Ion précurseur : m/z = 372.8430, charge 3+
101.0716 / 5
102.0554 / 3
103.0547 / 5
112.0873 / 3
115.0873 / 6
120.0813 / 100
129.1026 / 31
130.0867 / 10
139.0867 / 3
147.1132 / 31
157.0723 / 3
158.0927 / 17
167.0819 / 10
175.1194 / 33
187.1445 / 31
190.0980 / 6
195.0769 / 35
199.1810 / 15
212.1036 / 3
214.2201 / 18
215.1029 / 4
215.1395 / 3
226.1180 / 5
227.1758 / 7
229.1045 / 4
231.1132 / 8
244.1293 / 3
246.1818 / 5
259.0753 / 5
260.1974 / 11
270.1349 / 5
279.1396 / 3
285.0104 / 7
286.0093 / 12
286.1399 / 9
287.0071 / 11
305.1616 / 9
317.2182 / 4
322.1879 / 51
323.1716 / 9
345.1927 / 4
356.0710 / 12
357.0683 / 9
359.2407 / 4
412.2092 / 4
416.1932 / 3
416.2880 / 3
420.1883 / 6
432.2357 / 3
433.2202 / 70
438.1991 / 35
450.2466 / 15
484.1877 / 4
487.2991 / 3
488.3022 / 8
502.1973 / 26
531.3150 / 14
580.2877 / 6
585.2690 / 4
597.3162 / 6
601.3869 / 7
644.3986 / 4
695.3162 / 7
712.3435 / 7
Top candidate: EM[Oxidation]KDFQFR
Est. probability: 99%
Alternatives: nothing close
Modifications: oxidation on M2 | Calculated monoisotopic mass: 1115.5070 Da | Matched intensity: 46% | Backbone bonds with an ion: 5 of 7 | Order taken from the database: E1-K3
Assignments: 101.0716 -> imm(Q), 102.0554 -> a1, 112.0873 -> imm(R-NH3), 120.0813 -> imm(F), 158.0927 -> y1-NH3, 175.1194 -> y1, 244.1293 -> KD internal, 259.0753 -> b2-H2O, 305.1616 -> y2-NH3, 322.1879 -> y2, 412.2092 -> y6-NH3(2+), 432.2357 -> y3-H2O, 433.2202 -> y3-NH3, 450.2466 -> y3, 502.1973 -> b4-H2O, 580.2877 -> y4-NH3, 597.3162 -> y4, 695.3162 -> y5-NH3, 712.3435 -> y5

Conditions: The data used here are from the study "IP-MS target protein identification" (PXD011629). Recorded for this sample: material: SDS-PAGE gel band of immunoprecipitate; treatment: immunoprecipitation with monoclonal antibody; extract: antibody pull-down, in-gel digest. The proteins had been digested by trypsin. Ions fragmented via HCD.